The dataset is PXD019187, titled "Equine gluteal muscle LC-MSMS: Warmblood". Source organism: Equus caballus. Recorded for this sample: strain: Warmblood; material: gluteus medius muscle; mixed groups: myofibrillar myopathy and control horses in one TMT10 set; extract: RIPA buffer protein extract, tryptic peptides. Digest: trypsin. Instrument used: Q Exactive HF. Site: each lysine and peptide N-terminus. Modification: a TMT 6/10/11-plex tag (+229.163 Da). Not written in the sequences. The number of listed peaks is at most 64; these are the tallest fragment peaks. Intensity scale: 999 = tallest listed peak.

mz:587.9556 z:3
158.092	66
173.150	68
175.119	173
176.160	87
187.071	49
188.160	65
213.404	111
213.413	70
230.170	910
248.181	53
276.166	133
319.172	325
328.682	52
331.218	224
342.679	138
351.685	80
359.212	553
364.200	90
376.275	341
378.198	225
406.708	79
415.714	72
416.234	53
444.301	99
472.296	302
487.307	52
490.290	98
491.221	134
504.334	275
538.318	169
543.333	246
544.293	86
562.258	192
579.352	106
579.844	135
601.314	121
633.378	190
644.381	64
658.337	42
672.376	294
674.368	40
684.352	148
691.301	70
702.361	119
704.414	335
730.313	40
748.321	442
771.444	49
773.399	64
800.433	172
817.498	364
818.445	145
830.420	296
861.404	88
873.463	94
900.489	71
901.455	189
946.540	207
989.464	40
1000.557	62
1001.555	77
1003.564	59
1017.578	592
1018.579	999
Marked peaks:
y1 175.119
y3 319.172
y5 491.221
y6 562.258
y7 691.301
y8 748.321
y9 861.404
y11 989.464
b1 359.212
b2 416.234
b3 544.293
b4 601.314
b5 702.361
b6 773.399
b7 830.420
b8 901.455
y1-NH3 158.092
y8-H2O 730.313
b5-H2O 684.352
a1 331.218
a5 674.368
a8 873.463
cleaved tag 230.170
Best hit: EGQGTAGALGEAGDGSR
Assignment confidence: 99%
Modifications: only the fixed ones
Molecular formula: C67[13C]4H117N22[15N]O29
Mass error: -2.4 ppm
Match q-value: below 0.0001
Measured neutral mass: 1760.845 Da
Stretches of unproven order: G13-D14, G15-S16